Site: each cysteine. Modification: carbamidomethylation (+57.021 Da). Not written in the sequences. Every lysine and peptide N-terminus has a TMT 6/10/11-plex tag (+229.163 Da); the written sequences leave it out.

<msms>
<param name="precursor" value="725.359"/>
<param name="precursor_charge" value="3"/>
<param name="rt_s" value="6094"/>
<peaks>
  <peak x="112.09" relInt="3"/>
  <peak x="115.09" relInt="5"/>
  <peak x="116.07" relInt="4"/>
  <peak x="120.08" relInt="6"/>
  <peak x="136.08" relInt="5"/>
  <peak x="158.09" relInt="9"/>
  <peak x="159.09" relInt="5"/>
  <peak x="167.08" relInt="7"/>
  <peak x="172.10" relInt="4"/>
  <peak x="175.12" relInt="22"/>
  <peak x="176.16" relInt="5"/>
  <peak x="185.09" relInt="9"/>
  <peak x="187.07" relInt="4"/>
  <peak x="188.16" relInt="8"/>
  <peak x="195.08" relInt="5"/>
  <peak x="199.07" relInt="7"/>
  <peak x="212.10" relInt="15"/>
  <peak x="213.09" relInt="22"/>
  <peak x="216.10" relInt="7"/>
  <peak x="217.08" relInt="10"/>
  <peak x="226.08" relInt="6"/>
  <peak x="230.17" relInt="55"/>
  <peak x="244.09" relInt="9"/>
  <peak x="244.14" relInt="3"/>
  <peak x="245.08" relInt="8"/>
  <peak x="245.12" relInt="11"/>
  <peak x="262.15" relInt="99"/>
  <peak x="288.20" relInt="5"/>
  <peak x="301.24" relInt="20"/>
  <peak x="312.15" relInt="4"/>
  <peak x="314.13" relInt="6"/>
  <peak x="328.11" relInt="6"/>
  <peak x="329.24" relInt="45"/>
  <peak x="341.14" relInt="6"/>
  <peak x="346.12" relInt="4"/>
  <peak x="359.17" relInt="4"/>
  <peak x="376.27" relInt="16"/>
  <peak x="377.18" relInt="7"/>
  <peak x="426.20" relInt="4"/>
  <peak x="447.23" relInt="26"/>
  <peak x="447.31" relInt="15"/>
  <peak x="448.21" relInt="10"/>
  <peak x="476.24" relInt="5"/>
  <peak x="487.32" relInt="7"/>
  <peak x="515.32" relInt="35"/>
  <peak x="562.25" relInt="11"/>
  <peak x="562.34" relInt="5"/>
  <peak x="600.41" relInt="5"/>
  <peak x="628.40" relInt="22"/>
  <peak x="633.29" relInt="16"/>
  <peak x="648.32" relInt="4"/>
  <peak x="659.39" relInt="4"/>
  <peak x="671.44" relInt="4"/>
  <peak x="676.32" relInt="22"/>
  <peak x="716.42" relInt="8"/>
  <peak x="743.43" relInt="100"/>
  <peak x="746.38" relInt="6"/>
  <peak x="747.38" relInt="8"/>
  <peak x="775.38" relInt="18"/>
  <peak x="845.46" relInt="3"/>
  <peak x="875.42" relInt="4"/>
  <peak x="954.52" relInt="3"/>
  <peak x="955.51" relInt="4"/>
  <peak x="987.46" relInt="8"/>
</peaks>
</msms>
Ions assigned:
112.09  immonium R-NH3
158.09  y1-NH3
159.09  immonium W
175.12  y1
185.09  internal-DP-CO
187.07  internal-AN[Deamidated]
213.09  internal-DP
216.10  y4-NH3++
217.08  internal-N[Deamidated]E-CO
226.08  internal-NE-H2O
230.17  tag ion
244.09  internal-NE
244.14  y2-H2O
245.08  internal-N[Deamidated]E
245.12  y2-NH3
262.15  y2
301.24  a1
328.11  internal-DPN[Deamidated]
329.24  b1
346.12  internal-N[Deamidated]ET
359.17  y3-H2O
377.18  y3
448.21  y4
487.32  a2
515.32  b2
562.25  y5
600.41  a3
628.40  b3
633.29  y6
743.43  b4
746.38  y7
875.42  y8
955.51  b6
Assignment: VWLDPN[Deamidated]ETNEIANAN[Deamidated]SR (60%) or VWLDPNETN[Deamidated]EIANAN[Deamidated]SR (35%)
The site of the modification is ambiguous.
Protein: Large ribosomal subunit protein eL19 (RPL19, P84098); Species: Homo sapiens; Precursor neutral mass: 2173.055 Da

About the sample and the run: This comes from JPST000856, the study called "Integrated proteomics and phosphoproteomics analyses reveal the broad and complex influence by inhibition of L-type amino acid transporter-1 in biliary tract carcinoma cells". organism=Homo sapiens. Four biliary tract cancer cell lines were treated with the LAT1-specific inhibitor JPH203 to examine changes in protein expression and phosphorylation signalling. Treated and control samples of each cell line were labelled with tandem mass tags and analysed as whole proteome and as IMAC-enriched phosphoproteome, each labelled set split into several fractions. Recorded for this sample: strain: KKU-213; material: biliary tract cancer cells; extract: whole proteome. Enzyme used for proteolysis: trypsin. Analysis was carried out on Q Exactive.